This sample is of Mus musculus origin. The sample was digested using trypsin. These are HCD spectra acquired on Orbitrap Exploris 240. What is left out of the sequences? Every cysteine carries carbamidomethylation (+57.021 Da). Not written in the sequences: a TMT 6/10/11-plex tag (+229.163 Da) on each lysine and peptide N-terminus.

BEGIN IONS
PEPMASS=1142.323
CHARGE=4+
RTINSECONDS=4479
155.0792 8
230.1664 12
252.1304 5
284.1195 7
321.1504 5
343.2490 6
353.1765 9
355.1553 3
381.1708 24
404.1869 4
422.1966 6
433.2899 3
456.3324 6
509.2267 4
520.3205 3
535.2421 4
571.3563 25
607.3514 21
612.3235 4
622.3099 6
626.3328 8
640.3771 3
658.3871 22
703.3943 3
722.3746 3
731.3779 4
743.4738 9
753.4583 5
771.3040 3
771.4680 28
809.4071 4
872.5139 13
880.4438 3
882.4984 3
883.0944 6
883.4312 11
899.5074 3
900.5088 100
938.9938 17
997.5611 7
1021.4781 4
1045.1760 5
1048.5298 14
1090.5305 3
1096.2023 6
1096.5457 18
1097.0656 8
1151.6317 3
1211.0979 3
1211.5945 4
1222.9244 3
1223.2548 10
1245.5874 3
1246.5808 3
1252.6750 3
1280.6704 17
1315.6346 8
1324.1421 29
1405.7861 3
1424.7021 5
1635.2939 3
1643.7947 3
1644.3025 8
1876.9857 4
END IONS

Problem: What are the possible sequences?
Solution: {"LLDSLEPPGEPGPSTSIPENDTVDGREEKPAASDSSGK": "99%"}

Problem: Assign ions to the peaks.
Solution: 155.0792 [int PG], 230.1664 [whole tag], 252.1304 [int PPG], 284.1195 [int PGE], 343.2490 [b1], 353.1765 [y5-NH3²⁺], 381.1708 [int EPPG], 433.2899 [y2], 456.3324 [b2], 520.3205 [y3], 535.2421 [int PPGEPG], 571.3563 [b3], 607.3514 [y4], 626.3328 [y14³⁺], 640.3771 [b4-H2O], 658.3871 [b4], 703.3943 [y10²⁺], 722.3746 [y5], 731.3779 [y17³⁺], 743.4738 [a5], 753.4583 [b5-H2O], 771.4680 [b5], 809.4071 [y6], 872.5139 [a6], 880.4438 [y7], 882.4984 [b6-H2O], 883.0944 [y21³⁺], 883.4312 [y21³⁺ 13C], 900.5088 [b6], 938.9938 [y14²⁺], 997.5611 [b7], 1048.5298 [y9], 1096.2023 [y28³⁺], 1096.5457 [y28³⁺ 13C], 1151.6317 [b9], 1211.0979 [y19²⁺], 1211.5945 [y19²⁺ 13C], 1222.9244 [y32³⁺], 1223.2548 [y32³⁺ 13C], 1252.6750 [a10], 1280.6704 [b10], 1315.6346 [y21-NH3²⁺], 1324.1421 [y21²⁺], 1405.7861 [y10], 1635.2939 [y28-NH3²⁺], 1643.7947 [y28²⁺], 1644.3025 [y28²⁺ 13C], 1876.9857 [y14]

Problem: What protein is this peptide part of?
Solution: TFG protein (Tfg, Q9Z1A1), residues 119 to 156.